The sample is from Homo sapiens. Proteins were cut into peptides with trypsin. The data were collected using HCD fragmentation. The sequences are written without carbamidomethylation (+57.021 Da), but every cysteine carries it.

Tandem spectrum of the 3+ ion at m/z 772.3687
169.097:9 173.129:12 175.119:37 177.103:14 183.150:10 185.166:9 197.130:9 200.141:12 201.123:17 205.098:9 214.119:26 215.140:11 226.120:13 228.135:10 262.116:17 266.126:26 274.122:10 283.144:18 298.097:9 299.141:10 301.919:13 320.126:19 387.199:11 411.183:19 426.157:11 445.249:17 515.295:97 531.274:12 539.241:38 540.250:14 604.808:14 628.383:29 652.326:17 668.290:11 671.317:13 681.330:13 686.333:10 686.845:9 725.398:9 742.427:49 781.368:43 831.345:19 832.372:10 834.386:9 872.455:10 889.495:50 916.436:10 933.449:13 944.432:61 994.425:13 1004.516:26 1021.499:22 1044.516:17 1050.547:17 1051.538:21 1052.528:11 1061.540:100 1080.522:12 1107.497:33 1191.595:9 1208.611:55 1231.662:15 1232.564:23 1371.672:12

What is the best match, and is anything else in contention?
ICHQIEYYFGDFNLPRDK, 0.99

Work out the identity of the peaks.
[(177.103, "internal FG-CO"), (200.141, "internal NL-CO"), (205.098, "internal FG"), (228.135, "internal NL"), (266.126, "internal HQ"), (274.122, "b2"), (298.097, "internal CH"), (320.126, "internal FGD"), (411.183, "b3"), (426.157, "internal CHQ"), (445.249, "y7^2+"), (515.295, "y4"), (531.274, "y9^2+"), (539.241, "b4"), (604.808, "y10^2+"), (628.383, "y5"), (652.326, "b5"), (681.330, "y16^3+"), (725.398, "y6-NH3"), (742.427, "y6"), (781.368, "b6"), (889.495, "y7"), (916.436, "a7"), (944.432, "b7"), (1004.516, "y8"), (1021.499, "y16^2+"), (1044.516, "y9-NH3"), (1061.540, "y9"), (1107.497, "b8"), (1208.611, "y10"), (1371.672, "y11")]